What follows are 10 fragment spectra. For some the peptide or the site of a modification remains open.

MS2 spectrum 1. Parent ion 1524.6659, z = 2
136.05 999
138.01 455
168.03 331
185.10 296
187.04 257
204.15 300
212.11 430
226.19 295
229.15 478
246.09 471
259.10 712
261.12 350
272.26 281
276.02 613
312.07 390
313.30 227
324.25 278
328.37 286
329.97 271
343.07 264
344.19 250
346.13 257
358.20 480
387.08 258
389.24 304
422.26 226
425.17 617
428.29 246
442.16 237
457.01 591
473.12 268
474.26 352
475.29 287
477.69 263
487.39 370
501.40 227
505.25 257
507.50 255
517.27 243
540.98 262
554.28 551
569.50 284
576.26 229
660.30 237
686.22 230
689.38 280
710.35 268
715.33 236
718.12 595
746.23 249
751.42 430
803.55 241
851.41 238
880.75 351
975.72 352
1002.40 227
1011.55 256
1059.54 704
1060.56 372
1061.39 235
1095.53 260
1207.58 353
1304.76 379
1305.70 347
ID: no reliable match

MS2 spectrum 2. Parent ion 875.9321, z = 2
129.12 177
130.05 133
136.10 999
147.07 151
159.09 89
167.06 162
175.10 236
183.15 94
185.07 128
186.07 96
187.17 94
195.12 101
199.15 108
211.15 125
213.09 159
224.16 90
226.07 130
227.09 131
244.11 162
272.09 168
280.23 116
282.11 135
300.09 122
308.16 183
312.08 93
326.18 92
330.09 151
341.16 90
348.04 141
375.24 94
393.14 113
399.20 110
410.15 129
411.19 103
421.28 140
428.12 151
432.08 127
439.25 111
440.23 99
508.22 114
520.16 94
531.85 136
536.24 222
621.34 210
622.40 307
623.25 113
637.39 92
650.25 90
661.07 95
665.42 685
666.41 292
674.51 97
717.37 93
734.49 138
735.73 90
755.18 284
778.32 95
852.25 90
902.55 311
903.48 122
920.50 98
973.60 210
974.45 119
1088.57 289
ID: GSPPLLDAPAS[+79.9663]PPQAPR 98%
Mods: phosphorylation on S11 | Mass error: +2.6 ppm | Protein match: Membrane-associated phosphatidylinositol transfer protein 3 (Pitpnm3, Q3UHE1) | Protein's organism: Mus musculus
Labelled peaks:
665.42: y6
902.55: y9-H3PO4
666.41: y6 M+1
1088.57: y11-H3PO4
175.10: y1
536.24: y10^2+
973.60: y10-H3PO4
272.09: y2
734.49: y7-H3PO4
974.45: y10-H3PO4 M+1
326.18: y3-NH3
650.25: y12^2+
224.16: b3-H2O

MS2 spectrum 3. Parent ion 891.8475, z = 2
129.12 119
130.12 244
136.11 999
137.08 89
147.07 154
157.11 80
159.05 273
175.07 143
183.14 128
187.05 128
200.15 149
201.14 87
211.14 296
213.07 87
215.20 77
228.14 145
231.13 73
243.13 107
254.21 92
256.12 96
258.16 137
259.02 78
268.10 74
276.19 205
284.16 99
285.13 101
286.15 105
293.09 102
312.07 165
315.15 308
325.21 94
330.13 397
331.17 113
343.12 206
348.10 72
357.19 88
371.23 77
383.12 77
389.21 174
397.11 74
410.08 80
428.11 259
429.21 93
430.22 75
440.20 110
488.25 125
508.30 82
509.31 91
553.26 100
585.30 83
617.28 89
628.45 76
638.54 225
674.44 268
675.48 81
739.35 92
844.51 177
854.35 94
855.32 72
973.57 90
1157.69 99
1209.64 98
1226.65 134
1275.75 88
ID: SSWS[+79.9663]S[+79.9663]DEGIGEVLEK 65%; or SS[+79.9663]WSS[+79.9663]DEGIGEVLEK 25%; or S[+79.9663]SWSS[+79.9663]DEGIGEVLEK 5%
Too few site-determining ions to place the modification firmly.
Protein match: Transmembrane protein 94 (Tmem94, Q7TSH8) | Protein's organism: Mus musculus
Labelled peaks (top candidate):
159.05: W immonium
674.44: y6
130.12: y1-NH3
343.12: b3-H2O
276.19: y2
844.51: y8
389.21: y3
147.07: y1 or a2
175.07: b2
258.16: y2-H2O
488.25: y4
129.12: y1-H2O
973.57: y9
617.28: y5
675.48: y6 M+1
157.11: b2-H2O
371.23: y3-H2O
628.45: y11^2+

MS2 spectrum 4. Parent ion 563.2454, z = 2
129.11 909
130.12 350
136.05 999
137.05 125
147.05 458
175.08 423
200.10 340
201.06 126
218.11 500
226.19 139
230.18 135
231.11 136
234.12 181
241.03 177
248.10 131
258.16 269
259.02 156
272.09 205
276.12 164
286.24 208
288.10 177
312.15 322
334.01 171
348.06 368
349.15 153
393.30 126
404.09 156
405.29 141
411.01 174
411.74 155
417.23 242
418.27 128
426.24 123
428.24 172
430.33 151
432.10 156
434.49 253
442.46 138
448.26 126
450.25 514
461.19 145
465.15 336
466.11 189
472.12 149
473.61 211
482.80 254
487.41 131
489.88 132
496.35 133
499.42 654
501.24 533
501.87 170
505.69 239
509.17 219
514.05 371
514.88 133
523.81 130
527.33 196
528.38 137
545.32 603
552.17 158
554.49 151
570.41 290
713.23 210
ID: EEAKS[+79.9663]PGEAK 99%
Mods: phosphorylation on S5 | Mass error: +1.0 ppm | Protein match: Neurofilament heavy polypeptide (Nefh, P19246) | Protein's organism: Mus musculus
Labelled peaks:
129.11: y1-H2O
501.24: y5
218.11: y2
147.05: y1
514.05: prec-H3PO4^2+
200.10: y2-H2O
312.15: b3-H2O
527.33: b5-H3PO4
241.03: b2-H2O
404.09: y4
554.49: prec-H2O^2+
231.11: a2

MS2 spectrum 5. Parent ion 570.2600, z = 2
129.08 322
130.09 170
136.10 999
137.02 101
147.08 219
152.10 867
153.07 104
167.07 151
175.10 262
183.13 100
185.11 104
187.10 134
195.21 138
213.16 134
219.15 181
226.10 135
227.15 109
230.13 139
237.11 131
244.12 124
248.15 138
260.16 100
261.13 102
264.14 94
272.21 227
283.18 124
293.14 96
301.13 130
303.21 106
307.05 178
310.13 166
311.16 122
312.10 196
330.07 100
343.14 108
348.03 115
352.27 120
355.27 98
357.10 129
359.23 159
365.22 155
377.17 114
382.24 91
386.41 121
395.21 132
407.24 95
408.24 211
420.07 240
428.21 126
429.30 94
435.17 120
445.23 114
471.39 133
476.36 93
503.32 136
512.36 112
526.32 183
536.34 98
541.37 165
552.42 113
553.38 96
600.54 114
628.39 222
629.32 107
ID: AGGDLSLS[+79.9663]PSR 90%; or AGGDLSLSPS[+79.9663]R 5%
Too few site-determining ions to place the modification firmly.
Mods: phosphorylation on S8 | Mass error: +3.1 ppm | Protein match: Brain-enriched guanylate kinase-associated protein (Begain, Q68EF6) | Protein's organism: Mus musculus
Labelled peaks (top candidate):
129.08: b2
175.10: y1
628.39: y6-H3PO4
526.32: y4
541.37: y5-H3PO4
359.23: y3
301.13: b4
428.21: y4-H3PO4
283.18: b4-H2O
629.32: y6-H3PO4 M+1

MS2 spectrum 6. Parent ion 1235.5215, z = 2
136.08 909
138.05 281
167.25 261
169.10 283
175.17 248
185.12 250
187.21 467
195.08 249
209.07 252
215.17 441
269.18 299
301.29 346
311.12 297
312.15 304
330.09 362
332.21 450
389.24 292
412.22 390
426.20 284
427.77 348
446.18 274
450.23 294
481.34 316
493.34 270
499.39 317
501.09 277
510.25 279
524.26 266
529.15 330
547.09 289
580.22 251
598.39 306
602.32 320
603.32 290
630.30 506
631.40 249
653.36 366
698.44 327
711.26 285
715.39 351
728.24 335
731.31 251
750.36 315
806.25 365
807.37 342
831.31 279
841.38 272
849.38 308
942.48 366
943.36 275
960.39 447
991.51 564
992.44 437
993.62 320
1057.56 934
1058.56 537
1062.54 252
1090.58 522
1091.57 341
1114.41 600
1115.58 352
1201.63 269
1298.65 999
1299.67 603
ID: not identified

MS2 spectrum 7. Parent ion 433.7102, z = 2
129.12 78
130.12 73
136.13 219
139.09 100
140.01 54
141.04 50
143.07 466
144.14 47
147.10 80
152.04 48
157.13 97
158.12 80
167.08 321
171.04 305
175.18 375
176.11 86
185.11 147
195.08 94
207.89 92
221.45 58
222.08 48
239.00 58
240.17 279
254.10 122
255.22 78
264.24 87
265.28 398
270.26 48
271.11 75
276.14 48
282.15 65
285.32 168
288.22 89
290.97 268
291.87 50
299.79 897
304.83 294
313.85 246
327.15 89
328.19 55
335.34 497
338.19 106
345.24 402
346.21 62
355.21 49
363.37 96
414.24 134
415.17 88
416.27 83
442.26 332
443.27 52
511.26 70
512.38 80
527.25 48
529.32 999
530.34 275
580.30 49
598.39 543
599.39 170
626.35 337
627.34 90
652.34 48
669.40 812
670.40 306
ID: VAS[+79.9663]PSGLR 99%
Mods: phosphorylation on S3 | Mass error: -0.0 ppm | Protein match: ATP-sensitive inward rectifier potassium channel 10 (Kcnj10, Q9JM63) | Protein's organism: Mus musculus
Labelled peaks:
529.32: y5
299.79: y6-H3PO4^2+
669.40: y7-H3PO4
598.39: y6-H3PO4
335.34: y7-H3PO4^2+
143.07: a2
345.24: y3
265.28: y5^2+
175.18: y1
670.40: y7-H3PO4 M+1
171.04: b2
240.17: b3-H3PO4
530.34: y5 M+1
599.39: y6-H3PO4 M+1
414.24: y4-H2O
338.19: b3
157.13: y1-H2O
288.22: y2
327.15: y3-H2O
512.38: y5-NH3
271.11: y2-NH3
511.26: y5-H2O
270.26: y2-H2O

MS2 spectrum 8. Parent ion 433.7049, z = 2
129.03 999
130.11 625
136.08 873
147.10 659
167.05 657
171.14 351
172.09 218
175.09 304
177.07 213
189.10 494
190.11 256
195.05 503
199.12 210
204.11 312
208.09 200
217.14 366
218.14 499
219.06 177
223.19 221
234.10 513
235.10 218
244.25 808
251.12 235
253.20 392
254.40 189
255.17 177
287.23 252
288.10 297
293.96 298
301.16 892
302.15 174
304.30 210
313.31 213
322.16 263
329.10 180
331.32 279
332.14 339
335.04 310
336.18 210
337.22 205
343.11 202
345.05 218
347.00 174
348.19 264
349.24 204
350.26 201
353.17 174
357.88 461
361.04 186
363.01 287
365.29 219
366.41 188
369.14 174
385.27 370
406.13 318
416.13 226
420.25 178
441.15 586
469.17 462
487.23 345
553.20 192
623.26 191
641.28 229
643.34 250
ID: unassigned

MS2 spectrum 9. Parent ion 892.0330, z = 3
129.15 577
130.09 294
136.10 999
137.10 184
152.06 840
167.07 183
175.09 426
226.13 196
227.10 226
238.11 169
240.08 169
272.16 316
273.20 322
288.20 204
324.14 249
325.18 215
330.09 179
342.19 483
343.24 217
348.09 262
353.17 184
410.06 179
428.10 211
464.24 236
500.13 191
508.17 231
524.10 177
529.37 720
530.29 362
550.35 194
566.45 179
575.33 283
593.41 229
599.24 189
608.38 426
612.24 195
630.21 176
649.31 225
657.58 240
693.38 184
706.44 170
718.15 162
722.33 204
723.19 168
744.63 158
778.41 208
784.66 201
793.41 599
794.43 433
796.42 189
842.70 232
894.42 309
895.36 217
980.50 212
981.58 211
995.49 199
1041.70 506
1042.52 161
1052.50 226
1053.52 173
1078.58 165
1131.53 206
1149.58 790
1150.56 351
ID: no reliable match

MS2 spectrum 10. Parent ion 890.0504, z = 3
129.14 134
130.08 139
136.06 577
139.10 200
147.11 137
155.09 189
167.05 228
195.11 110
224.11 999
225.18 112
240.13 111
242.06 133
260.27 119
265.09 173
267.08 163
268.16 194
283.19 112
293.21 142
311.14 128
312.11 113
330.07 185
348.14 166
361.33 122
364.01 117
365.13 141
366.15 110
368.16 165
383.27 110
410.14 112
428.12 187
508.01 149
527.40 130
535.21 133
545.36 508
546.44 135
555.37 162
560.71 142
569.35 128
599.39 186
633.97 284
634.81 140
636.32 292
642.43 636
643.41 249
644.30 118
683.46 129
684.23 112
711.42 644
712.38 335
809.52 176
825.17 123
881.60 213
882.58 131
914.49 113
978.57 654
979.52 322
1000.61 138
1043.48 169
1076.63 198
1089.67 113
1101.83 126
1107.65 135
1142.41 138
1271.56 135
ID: S[+79.9663]PGSGSQSSGWHEVEPGLPS[+79.9663]PSTLK 75%; or SPGSGSQS[+79.9663]SGWHEVEPGLPS[+79.9663]PSTLK 5%; or SPGSGSQSS[+79.9663]GWHEVEPGLPS[+79.9663]PSTLK 5%
Too few site-determining ions to place the modification firmly.
Protein match: Nuclear factor 1 A-type (Nfia, Q02780) | Protein's organism: Mus musculus
Labelled peaks (top candidate):
224.11: b3-H3PO4
978.57: y10-H3PO4
711.42: y7-H3PO4
545.36: y5
712.38: y6
633.97: b13-H3PO4^2+
167.05: b2-H3PO4
881.60: b18-H3PO4^2+ or y9-H3PO4
1076.63: y10
809.52: y7
265.09: b2
368.16: b5-H3PO4
130.08: y1-NH3
147.11: y1
546.44: y5 M+1
1107.65: y11-H3PO4
129.14: y1-H2O
535.21: b6-H2O
527.40: y5-H2O
683.46: b14-H3PO4^2+
311.14: b4-H3PO4
569.35: b12-H3PO4^2+
825.17: b17-H3PO4^2+
361.33: y3
260.27: y2

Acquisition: Species: Mus musculus. Instrument used: Orbitrap Fusion Lumos. Fragment masses are of low resolution, good to about 0.5 m/z.